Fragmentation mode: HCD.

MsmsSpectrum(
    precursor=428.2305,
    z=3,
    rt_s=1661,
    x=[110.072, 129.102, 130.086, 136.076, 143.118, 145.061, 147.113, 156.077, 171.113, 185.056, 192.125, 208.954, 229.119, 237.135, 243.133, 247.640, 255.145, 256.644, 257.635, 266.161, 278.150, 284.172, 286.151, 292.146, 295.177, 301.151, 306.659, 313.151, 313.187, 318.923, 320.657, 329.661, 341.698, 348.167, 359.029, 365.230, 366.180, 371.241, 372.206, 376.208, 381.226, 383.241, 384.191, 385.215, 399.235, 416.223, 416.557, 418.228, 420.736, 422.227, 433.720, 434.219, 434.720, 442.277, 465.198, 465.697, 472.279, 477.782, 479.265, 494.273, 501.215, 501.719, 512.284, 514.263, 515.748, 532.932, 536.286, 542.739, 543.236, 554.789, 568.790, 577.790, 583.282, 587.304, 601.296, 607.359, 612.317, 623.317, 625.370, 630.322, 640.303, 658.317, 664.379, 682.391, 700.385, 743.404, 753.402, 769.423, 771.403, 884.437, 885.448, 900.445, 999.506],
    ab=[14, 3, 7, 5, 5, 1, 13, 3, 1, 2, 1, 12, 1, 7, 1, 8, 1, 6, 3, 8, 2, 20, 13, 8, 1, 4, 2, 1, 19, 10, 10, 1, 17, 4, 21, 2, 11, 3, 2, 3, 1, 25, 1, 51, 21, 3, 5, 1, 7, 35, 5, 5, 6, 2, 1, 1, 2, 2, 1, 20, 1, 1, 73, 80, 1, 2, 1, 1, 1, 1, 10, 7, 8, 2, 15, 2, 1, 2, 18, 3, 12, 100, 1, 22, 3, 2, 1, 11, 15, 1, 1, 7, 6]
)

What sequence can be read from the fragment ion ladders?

The 3+ precursor ion, m/z 428.2305, has neutral mass 1281.670 Da.

y series, C-terminal residue first, counted from water plus a proton (19.018):
y1 147.113: +128.095 = K
y2 284.172: +137.059 = H
y3 383.241: +99.069 = V
y4 512.284: +129.043 = E
y5 625.370: +113.086 = L/I
y6 682.391: +57.021 = G
y7 769.423: +87.032 = S
Beyond the last y ion, up to the whole peptide (MH+): 513.25 = an unresolved gap

Beginning at a proton (1.007), read the b ions from the N-terminus:
b2 286.151: +285.144 = maybe E + R, or V + W; order not shown
b3 399.235: +113.084 = L/I
b4 514.263: +115.028 = D
b5 601.296: +87.033 = S
b6 658.317: +57.021 = G
b7 771.403: +113.086 = L/I
b8 900.445: +129.042 = E
b9 999.506: +99.061 = V
What is left from the last b ion to MH+ less water: 265.16 = maybe H + K; order not shown

Together the steps give [gap 285.144]LDSGLEVHK, with each open stretch written as its mass. L stands for leucine or isoleucine, which have the same mass.

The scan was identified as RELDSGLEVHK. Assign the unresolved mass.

285.144 Da is RE, whose residues add up to 285.144.
Whole peptide: calculated 1281.668 Da, measured 1281.670.

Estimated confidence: 0.99
Peak annotations: immonium H 110.07; y1-18 129.10; y1-17 130.09; internal GL-28 143.12; internal SG 145.06; y1 147.11; internal GL 171.11; y3(2+) 192.13; internal LD 229.12; internal VH 237.14; internal EL 243.13; y4-18(2+) 247.64; y4(2+) 256.64; b4(2+) 257.64; y2-18 266.16; y2 284.17; b2 286.15; b5-18(2+) 292.15; b5(2+) 301.15; y5(2+) 313.19; b6-18(2+) 320.66; b6(2+) 329.66; y6(2+) 341.70; internal EVH-18 348.17; y3-18 365.23; internal EVH 366.18; a3 371.24; y7-18(2+) 376.21; b3-18 381.23; y3 383.24; y7(2+) 385.22; b3 399.24; precursor-18(3+) 422.23; y8-18(2+) 433.72; y8-17(2+) 434.22; internal LEVH 479.27; y4-18 494.27; y4 512.28; b4 514.26; y10-18(2+) 554.79; b10(2+) 568.79; b5-18 583.28; b5 601.30; y5-18 607.36; y5 625.37; a6 630.32; b6-18 640.30; b6 658.32; y6-18 664.38; y6 682.39; a7 743.40; y7 769.42; b7 771.40; b8 900.45; b9 999.51